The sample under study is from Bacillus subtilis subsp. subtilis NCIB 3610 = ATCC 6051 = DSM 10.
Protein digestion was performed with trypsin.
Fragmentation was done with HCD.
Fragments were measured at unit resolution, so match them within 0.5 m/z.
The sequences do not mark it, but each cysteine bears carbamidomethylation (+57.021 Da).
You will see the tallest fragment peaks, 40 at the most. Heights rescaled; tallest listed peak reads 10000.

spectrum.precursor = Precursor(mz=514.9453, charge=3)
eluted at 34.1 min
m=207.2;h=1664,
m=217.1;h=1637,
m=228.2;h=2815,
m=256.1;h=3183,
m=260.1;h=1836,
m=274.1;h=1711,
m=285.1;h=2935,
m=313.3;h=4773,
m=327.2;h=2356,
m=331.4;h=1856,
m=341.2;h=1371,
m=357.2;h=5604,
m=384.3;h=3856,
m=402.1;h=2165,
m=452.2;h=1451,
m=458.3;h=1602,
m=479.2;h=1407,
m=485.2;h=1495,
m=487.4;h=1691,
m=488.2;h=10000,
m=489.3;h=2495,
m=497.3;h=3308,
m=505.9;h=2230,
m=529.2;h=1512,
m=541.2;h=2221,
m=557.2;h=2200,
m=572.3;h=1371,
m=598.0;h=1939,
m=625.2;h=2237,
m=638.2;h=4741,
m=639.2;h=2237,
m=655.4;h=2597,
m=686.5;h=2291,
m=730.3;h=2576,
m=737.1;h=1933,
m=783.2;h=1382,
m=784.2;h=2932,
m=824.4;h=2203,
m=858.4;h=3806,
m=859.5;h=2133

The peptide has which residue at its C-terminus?
It is lysine (K).

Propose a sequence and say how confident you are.
FHEALTSAETVPLK
P(correct): 0.99
Close rivals: nothing close

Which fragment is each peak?
y2 = 260.1, b2 = 285.1, y3 = 357.2, b4 = 485.2, y5 = 557.2, y6 = 686.5

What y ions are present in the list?
y2, y3, y5 and y6.

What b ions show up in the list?
b2 and b4.

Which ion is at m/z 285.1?
Assignment for m/z 285.1: b2, i.e. the first 2 residues (FH), charge 1+.

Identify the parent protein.
Methylenetetrahydrofolate--tRNA-(uracil-5-)-methyltransferase TrmFO (trmFO, P39815), residues 202 to 215.